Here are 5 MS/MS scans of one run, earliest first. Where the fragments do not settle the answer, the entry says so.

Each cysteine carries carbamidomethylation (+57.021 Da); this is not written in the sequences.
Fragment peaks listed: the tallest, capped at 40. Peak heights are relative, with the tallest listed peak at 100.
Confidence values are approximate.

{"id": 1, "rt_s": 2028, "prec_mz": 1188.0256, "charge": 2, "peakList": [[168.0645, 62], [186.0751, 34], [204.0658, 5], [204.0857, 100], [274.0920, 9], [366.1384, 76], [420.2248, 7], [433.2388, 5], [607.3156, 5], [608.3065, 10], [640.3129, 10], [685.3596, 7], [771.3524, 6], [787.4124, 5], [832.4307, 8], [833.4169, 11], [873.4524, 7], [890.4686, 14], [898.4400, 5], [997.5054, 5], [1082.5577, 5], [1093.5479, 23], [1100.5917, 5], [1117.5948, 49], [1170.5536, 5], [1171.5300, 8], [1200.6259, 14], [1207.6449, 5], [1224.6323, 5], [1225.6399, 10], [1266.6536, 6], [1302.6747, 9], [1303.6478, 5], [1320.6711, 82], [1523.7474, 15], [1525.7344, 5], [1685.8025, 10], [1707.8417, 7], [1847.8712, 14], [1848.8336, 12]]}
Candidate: VQPFN(+1257.45)VTQGK
Est. probability: 0.90
Also possible: none in contention
Precursor mass error: -2.3 ppm | Order not fixed by the main ion series: V1-Q2, P3-V6, T7-K10
Fragment annotation: 168.0645 (oxonium HexNAc-2H2O), 186.0751 (oxonium HexNAc-H2O), 204.0857 (oxonium HexNAc), 366.1384 (oxonium HexHexNAc), 433.2388 (y(4)), 685.3596 (b(6)), 873.4524 (y(8)-NH3), 890.4686 (y(8)), 1117.5948 (Y0), 1320.6711 (Y1), 1523.7474 (Y2), 1685.8025 (Y3), 1847.8712 (Y4)

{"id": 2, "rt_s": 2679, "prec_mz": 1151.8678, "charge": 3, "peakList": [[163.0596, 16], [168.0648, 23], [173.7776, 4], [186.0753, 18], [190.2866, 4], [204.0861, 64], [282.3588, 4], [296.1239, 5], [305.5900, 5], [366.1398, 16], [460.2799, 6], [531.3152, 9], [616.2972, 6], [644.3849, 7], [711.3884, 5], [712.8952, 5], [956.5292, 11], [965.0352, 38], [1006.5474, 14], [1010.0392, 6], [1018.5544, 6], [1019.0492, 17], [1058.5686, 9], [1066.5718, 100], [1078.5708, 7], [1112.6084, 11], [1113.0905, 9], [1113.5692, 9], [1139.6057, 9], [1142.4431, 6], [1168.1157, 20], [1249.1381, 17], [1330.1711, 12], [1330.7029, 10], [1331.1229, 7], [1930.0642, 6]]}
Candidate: unknown

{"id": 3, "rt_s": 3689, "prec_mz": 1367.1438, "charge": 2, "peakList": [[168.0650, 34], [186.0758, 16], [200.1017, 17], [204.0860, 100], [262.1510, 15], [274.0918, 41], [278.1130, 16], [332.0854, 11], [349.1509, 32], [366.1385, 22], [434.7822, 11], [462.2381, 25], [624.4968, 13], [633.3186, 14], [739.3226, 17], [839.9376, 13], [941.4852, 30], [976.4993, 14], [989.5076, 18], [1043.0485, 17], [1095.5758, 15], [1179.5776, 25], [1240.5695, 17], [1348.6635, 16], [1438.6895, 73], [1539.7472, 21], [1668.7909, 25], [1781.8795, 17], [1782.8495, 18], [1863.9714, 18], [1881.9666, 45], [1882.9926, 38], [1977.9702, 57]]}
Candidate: NYAIIKPIGFN(+1054.37)ETAK
Est. probability: 0.90
Also possible: none in contention
Precursor mass error: -2.2 ppm | Order not fixed by the main ion series: N1-Y2, I5-K6, P7-K15
Fragment annotation: 168.0650 (oxonium HexNAc-2H2O), 186.0758 (oxonium HexNAc-H2O), 204.0860 (oxonium HexNAc), 278.1130 (b(2)), 349.1509 (b(3)), 366.1385 (oxonium HexHexNAc), 462.2381 (b(4)), 941.4852 (Y1^2+), 976.4993 (y(9)), 1043.0485 (Y2^2+), 1881.9666 (Y1)

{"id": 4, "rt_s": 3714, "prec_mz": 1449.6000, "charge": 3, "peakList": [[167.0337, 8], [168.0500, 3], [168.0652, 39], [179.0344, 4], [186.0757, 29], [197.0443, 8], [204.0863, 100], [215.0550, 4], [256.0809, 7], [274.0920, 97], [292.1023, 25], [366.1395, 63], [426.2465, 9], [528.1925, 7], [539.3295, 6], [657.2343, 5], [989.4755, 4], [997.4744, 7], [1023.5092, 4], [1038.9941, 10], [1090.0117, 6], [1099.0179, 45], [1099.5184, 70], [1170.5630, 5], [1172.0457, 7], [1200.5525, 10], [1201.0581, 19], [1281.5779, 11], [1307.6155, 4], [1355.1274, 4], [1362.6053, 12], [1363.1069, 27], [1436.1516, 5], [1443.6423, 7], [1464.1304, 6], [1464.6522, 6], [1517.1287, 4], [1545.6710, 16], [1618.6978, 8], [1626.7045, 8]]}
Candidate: TN(+2350.83)ITQEHFSHMELPGPR at M+2
Est. probability: 0.90
Also possible: none in contention
Order not fixed by the main ion series: T1-E6, S9-E12, P14-R17
Fragment annotation: 168.0652 (oxonium HexNAc-2H2O), 186.0757 (oxonium HexNAc-H2O), 204.0863 (oxonium HexNAc), 274.0920 (oxonium NeuAc-H2O), 292.1023 (oxonium NeuAc), 366.1395 (oxonium HexHexNAc), 426.2465 (y(4)), 528.1925 (oxonium Hex2HexNAc), 539.3295 (y(5)), 657.2343 (oxonium HexHexNAcNeuAc), 997.4744 (Y0^2+), 1023.5092 (y(9)), 1099.0179 (Y1^2+), 1099.5184 (Y1^2+ 13C), 1170.5630 (y(10)), 1172.0457 (Y1+Fuc^2+), 1200.5525 (Y2^2+), 1201.0581 (Y2^2+ 13C), 1281.5779 (Y3^2+), 1307.6155 (y(11)), 1362.6053 (Y4^2+), 1363.1069 (Y4^2+ 13C), 1443.6423 (Y5^2+)

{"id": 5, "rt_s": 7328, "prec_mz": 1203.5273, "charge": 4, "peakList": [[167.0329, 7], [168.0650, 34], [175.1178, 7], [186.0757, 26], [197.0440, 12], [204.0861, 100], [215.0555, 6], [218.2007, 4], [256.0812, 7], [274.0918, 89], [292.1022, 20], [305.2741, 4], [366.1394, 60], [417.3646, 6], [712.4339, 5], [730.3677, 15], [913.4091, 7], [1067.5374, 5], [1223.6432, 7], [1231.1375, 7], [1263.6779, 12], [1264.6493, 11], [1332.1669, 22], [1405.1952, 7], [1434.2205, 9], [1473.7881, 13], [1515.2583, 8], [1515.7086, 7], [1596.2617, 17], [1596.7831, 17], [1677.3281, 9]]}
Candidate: FNPN(+2350.83)ISWQPIPVHTVPITEDR
Est. probability: 0.90
Also possible: none in contention
Precursor mass error: -2.1 ppm | Order not fixed by the main ion series: F1-Q8, P9-I10, P11-V12, H13-V15, P16-D20
Fragment annotation: 168.0650 (oxonium HexNAc-2H2O), 175.1178 (y(1)), 186.0757 (oxonium HexNAc-H2O), 204.0861 (oxonium HexNAc), 274.0918 (oxonium NeuAc-H2O), 292.1022 (oxonium NeuAc), 366.1394 (oxonium HexHexNAc), 730.3677 (y(6)), 1067.5374 (y(9)), 1263.6779 (y(11)), 1332.1669 (Y1^2+), 1405.1952 (Y1+Fuc^2+), 1473.7881 (y(13))

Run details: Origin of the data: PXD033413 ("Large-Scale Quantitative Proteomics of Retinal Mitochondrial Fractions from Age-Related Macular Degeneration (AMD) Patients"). The sample comes from Homo sapiens. The sample: material: retinal pigment epithelium, organelle-enriched fraction; clinical group: early AMD (Minnesota Grading System stage 2). Digestion: trypsin. The experiment used Orbitrap Fusion Lumos as its mass spectrometer.